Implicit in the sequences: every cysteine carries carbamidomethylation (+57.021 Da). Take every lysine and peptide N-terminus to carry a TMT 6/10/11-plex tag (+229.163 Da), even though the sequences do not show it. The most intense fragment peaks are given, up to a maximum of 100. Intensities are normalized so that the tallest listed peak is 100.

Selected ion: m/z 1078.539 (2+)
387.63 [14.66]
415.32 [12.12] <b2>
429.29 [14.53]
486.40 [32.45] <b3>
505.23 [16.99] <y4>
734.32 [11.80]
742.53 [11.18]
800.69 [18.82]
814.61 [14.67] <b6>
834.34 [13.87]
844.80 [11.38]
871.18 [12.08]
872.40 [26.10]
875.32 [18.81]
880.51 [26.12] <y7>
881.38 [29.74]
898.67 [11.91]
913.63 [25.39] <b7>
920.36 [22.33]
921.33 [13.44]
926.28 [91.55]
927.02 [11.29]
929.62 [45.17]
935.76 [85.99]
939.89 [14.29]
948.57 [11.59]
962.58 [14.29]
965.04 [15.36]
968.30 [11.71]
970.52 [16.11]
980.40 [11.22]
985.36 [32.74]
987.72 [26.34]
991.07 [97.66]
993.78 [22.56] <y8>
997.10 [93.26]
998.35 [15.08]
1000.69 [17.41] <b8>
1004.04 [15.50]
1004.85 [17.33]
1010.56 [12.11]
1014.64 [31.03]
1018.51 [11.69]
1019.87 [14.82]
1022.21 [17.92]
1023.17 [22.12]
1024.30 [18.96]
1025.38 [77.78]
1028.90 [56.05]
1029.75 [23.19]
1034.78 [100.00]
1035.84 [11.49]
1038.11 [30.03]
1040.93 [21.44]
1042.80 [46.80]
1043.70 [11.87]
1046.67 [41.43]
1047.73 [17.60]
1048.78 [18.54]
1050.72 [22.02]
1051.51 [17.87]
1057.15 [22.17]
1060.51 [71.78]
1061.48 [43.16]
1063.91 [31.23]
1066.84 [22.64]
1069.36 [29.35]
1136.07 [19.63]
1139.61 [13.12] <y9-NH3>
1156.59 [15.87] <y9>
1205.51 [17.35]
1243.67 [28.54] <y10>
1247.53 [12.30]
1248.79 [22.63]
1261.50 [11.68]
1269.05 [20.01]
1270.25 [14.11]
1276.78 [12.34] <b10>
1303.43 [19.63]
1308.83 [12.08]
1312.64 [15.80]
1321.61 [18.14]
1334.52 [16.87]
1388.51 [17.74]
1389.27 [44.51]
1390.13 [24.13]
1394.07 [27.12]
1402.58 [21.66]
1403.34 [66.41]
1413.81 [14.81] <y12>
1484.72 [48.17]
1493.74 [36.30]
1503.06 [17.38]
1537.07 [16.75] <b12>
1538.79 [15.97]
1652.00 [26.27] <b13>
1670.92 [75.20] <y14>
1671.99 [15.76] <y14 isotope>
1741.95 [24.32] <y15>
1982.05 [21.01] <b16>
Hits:
#1 NAAPCAVSYLLFDQSDR	0.90
Modifications: only the fixed ones | Chemical formula: C91[13C]4H147N24[15N]O30S | Calculated monoisotopic mass: 2155.0571 Da | Bond coverage: 11 of 16 | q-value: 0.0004 | From protein: Cartilage-associated protein (Crtap, Q9CYD3) | Organism: Mus musculus

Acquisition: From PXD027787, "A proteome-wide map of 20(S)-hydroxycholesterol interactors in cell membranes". Source species: Mus musculus. Conditions of this sample: strain: NIH3T3; material: cell lysate; extract: biotinylated 20(S)-hydroxycholesterol probe pulldown; method: TMT10plex labelling, real-time search. Digestion protease: trypsin. Fragmentation: CID. Fragments were measured at unit resolution, so match them within 0.5 m/z.